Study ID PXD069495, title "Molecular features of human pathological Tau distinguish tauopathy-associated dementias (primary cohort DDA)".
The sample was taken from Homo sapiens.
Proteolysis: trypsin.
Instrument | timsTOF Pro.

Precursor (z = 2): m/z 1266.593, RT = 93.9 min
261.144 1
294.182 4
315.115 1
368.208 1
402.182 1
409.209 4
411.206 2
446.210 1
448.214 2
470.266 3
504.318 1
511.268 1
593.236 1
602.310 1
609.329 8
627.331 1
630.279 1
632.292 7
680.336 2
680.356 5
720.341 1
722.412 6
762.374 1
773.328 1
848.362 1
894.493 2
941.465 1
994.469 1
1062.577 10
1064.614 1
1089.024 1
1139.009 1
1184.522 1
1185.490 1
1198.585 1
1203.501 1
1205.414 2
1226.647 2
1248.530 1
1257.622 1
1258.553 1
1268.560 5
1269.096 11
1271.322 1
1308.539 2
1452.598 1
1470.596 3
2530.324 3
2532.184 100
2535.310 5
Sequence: C(pam)SAIWSEDGC(pam)IYPATIASIDFK
ID confidence: very likely, 90%
Could also be: none in contention
PTMs: propionamide on C1 and propionamide on C10
Explained intensity: 67%
Backbone bonds with an ion: 9 of 21
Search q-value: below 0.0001
Measured neutral mass: 2531.171 Da
Fragment assignments: 294.182 (y(2)), 409.209 (y(3)), 609.329 (y(5)), 680.356 (y(6)), 894.493 (y(8)), 1062.577 (y(10)), 446.210 (b(4)), 632.292 (b(5)), 848.362 (b(7)), 1470.596 (b(12)), 315.115 (b(3)-H2O), 1452.598 (b(12)-H2O), 2532.184 (prec)